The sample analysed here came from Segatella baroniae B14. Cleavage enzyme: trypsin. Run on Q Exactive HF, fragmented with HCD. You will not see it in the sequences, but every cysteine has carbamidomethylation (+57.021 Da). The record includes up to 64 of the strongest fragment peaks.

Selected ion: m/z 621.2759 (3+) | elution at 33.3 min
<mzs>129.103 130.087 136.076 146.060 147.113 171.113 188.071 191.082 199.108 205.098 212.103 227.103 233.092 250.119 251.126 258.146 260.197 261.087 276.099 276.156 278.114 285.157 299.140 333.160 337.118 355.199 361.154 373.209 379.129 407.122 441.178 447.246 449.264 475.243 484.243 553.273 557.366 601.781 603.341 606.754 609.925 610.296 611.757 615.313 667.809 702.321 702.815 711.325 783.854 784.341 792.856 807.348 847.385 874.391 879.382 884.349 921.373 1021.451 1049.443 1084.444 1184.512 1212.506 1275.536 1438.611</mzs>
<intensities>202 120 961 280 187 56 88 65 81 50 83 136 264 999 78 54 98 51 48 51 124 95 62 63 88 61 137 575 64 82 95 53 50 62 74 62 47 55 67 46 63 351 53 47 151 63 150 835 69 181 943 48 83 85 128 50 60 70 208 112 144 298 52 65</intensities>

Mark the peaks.
y(1) = 147.113, y(2) = 276.156, y(3) = 373.209, y(5) = 615.313, y(9) 2+ = 553.273, y(10) 2+ = 610.296, y(11) 2+ = 667.809, y(12) 2+ = 711.325, y(13) 2+ = 792.856, y(14) 2+ = 874.391, b(2) = 278.114, b(3) = 441.178, b(9) = 1084.444, y(1)-H2O = 129.103, y(1)-NH3 = 130.087, y(2)-H2O = 258.146, y(3)-H2O = 355.199, y(4)-NH3 = 484.243, y(10)-NH3 2+ = 601.781, y(12)-H2O 2+ = 702.321, y(12)-NH3 2+ = 702.815, y(13)-H2O 2+ = 783.854, y(13)-NH3 2+ = 784.341, b(2)-NH3 = 261.087, a(2) = 250.119, int PE-CO = 199.108, int PE = 227.103, imm Y = 136.076

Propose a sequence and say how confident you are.
  NYYSDNGNRYNQPEK, 99%

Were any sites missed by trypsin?
n = 1; after R9.

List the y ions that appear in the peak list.
y1, y2, y3, y5, y9, y10, y11, y12, y13 and y14.

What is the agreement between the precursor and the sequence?
Against the calculated m/z of 621.2748, the error is +1.7 ppm.